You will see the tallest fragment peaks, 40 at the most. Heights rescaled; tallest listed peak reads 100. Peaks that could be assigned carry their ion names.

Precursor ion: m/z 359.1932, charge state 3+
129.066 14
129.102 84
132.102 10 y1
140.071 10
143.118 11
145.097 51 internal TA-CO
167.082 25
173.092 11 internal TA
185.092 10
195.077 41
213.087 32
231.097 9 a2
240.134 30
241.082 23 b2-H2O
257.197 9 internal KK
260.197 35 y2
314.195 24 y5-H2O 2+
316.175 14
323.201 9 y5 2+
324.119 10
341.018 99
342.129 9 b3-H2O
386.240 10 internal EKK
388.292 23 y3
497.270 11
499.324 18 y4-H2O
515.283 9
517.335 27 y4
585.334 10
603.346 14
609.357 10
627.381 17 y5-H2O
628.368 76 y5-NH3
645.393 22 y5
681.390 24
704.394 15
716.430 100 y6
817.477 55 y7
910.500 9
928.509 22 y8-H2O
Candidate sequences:
* EETAQEKKL (high)
Elemental formula: C45H78N12O18
Error: +1.9 ppm
Order taken from the database: none

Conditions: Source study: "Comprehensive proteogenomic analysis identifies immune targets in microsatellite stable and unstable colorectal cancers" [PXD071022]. Taxon: Homo sapiens. Recorded for this sample: material: primary tumor tissue (sigmoid colon); clinical group: colon adenocarcinoma; extract: HLA class I peptides (W6/32 immunoprecipitation). Enzyme field: none; sample not digested. Instrument used: Orbitrap Ascend.